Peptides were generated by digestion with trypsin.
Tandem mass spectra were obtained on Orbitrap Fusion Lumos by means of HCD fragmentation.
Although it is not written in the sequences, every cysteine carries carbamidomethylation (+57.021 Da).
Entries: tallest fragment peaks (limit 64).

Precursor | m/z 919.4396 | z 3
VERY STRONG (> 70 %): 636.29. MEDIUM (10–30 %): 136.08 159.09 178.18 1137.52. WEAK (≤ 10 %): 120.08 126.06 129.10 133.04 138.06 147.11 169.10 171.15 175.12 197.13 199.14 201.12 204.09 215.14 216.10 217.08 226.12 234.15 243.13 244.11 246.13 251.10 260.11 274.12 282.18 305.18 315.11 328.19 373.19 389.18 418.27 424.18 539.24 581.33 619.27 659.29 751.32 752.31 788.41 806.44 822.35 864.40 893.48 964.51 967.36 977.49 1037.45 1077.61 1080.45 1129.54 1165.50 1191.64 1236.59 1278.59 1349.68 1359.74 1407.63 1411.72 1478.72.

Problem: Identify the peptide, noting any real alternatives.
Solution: VVESEDYSQQLEIVCLIDPGCFR
Estimated confidence: 0.99

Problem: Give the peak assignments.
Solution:
636.29 y5
1137.52 y9
136.08 immonium Y
751.32 y6
171.15 a2
199.14 b2
864.40 y7
120.08 immonium F
977.49 y8
1165.50 b10
1236.59 y10
175.12 y1
246.13 internal-CL-CO
619.27 y5-NH3
243.13 internal-LE
274.12 internal-CL
215.14 internal-LE-CO
216.10 internal-SQ
659.29 b6
133.04 immonium C(cam)
251.10 internal-YS
822.35 b7
1407.63 b12
328.19 b3
539.24 y4
1037.45 b9
1478.72 y12
1278.59 b11
260.11 internal-VC
1349.68 y11
315.11 internal-PGC
217.08 internal-ES
373.19 internal-IVC